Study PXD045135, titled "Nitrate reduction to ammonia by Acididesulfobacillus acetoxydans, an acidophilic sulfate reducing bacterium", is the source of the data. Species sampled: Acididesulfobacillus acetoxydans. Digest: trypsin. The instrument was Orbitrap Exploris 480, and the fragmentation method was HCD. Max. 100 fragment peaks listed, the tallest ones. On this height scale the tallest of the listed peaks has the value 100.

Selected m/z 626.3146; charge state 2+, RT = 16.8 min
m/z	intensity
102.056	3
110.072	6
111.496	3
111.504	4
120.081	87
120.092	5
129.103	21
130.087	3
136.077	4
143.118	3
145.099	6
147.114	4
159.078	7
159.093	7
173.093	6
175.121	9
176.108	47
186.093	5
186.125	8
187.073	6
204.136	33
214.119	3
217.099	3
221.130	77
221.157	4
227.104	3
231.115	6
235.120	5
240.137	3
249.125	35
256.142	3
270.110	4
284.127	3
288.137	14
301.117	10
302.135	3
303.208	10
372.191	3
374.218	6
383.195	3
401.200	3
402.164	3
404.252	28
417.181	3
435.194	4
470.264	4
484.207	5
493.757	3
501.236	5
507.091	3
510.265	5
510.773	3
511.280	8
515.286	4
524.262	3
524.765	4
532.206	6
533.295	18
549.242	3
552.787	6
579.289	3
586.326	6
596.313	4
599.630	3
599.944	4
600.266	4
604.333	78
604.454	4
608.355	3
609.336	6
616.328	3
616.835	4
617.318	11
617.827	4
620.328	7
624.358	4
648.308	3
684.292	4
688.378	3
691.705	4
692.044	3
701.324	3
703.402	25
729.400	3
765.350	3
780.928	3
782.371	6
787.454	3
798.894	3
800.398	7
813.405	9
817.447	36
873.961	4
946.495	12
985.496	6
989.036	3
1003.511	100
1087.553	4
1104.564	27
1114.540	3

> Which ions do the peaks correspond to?
y1 147.114
y2 204.136
y3 303.208
y4 404.252
y5 533.295
y6 604.333
y7 703.402
y8 817.447
y9 946.495
y10 1003.511
y11 1104.564
y11^2+ 552.787
b2 249.125
b4 435.194
b5 549.242
b6 648.308
y1-H2O 129.103
y1-NH3 130.087
y2-H2O 186.125
y5-H2O 515.286
y6-H2O 586.326
y10-H2O 985.496
b2-H2O 231.115
b3-H2O 288.137
b4-H2O 417.181
b5-NH3 532.206
b7-H2O 701.324
a2 221.130
precursor-H2O^2+ 617.318
TG internal 159.078
GE internal 187.073
NV internal 214.119
AET-H2O internal 284.127
GEN internal 301.117
AET internal 302.135
TGEN internal 402.164
E immonium 102.056
F immonium 120.081

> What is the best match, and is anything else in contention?
1. FTGENVAETVGK [0.99]

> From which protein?
Flagellar biosynthesis protein FlhF (DEACI_0254, A0A8S0WHW0), residues 6 to 17.